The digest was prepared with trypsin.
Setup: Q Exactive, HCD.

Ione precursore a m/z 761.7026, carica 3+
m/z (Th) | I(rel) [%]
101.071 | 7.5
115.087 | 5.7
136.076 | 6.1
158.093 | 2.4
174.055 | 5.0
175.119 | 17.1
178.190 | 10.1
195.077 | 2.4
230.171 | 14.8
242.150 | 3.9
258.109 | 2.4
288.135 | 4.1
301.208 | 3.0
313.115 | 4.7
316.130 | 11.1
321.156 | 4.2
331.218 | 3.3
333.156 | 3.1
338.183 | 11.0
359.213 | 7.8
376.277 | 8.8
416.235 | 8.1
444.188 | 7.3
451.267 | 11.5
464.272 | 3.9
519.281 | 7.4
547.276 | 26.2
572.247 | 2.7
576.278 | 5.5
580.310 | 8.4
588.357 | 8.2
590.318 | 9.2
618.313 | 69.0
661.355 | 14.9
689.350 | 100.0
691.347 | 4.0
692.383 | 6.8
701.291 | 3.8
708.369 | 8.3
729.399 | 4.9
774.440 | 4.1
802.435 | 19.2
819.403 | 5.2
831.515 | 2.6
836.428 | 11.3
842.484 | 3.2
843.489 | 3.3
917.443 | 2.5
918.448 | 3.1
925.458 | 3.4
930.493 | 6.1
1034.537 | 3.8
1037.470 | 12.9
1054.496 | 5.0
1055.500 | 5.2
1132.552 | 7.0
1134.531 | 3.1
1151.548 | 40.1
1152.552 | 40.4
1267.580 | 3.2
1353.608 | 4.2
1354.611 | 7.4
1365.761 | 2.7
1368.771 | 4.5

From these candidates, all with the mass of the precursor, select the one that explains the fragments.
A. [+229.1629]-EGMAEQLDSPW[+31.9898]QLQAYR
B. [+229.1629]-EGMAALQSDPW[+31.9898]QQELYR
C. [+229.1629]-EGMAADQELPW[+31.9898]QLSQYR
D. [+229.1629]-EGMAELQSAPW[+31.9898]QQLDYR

B, that is, [+229.1629]-EGMAALQSDPW[+31.9898]QQELYR. How many b and y ions match? 6 for A, 18 for B, 7 for C and 6 for D.

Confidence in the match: 90%
Matched peaks: 175.119 -> y1, 338.183 -> y2, 451.267 -> y3, 580.310 -> y4, 708.369 -> y5, 836.428 -> y6, 1054.496 -> y7, 1151.548 -> y8, 576.278 -> y8 2+, 1353.608 -> y10, 359.213 -> b1, 416.235 -> b2, 547.276 -> b3, 618.313 -> b4, 689.350 -> b5, 802.435 -> b6, 930.493 -> b7, 1132.552 -> b9, 158.093 -> y1-NH3, 321.156 -> y2-NH3, 691.347 -> y5-NH3, 819.403 -> y6-NH3, 1037.470 -> y7-NH3, 1134.531 -> y8-NH3, 331.218 -> a1, 519.281 -> a3, 590.318 -> a4, 661.355 -> a5, 774.440 -> a6, 242.150 -> internal LQ, 258.109 -> internal QE, 288.135 -> internal PW[+31.9898]-CO, 316.130 -> internal PW[+31.9898], 444.188 -> internal PW[+31.9898]Q, 572.247 -> internal PW[+31.9898]QQ, 701.291 -> internal PW[+31.9898]QQE, 101.071 -> imm Q, 136.076 -> imm Y, 230.171 -> tag ion, 1055.500 -> y7 isotope, 1152.552 -> y8 isotope